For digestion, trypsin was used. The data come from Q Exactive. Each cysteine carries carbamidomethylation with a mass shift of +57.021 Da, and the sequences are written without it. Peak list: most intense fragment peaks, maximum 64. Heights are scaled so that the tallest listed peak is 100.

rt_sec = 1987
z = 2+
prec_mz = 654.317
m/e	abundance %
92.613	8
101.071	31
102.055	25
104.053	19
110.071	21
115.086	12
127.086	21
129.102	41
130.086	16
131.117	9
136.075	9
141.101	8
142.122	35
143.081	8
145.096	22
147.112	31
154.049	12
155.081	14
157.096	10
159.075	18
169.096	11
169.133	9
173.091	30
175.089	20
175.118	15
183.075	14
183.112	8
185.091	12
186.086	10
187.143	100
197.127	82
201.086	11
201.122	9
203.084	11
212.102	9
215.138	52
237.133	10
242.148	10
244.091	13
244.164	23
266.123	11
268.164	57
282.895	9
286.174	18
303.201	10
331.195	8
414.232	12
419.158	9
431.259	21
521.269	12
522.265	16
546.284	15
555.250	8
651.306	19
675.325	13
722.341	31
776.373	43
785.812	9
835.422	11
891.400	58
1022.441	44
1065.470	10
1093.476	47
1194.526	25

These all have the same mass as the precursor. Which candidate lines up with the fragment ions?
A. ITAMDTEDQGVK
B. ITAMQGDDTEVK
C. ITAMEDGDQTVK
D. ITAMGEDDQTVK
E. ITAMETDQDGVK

Answer: A
The b and y ion matches total 12 for A, 7 for B, 7 for C, 7 for D and 9 for E.

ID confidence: 0.90
Fragment assignments: Q immonium (101.071); E immonium (102.055); M immonium (104.053); y1-H2O (129.102); y1-NH3 (130.086); TA-CO internal (145.096); y1 (147.112); TA-H2O internal (155.081); GV internal (157.096); TA internal (173.091); AM-CO internal (175.089); QG internal (186.086); a2 (187.143); b2-H2O (197.127); AM internal (203.084); b2 (215.138); DQ internal (244.091); b3-H2O (268.164); b3 (286.174); y3 (303.201); y4-NH3 (414.232); TAMD internal (419.158); y4 (431.259); y5 (546.284); y6 (675.325); y7 (776.373); y8 (891.400); y9 (1022.441); y10 (1093.476); y11 (1194.526)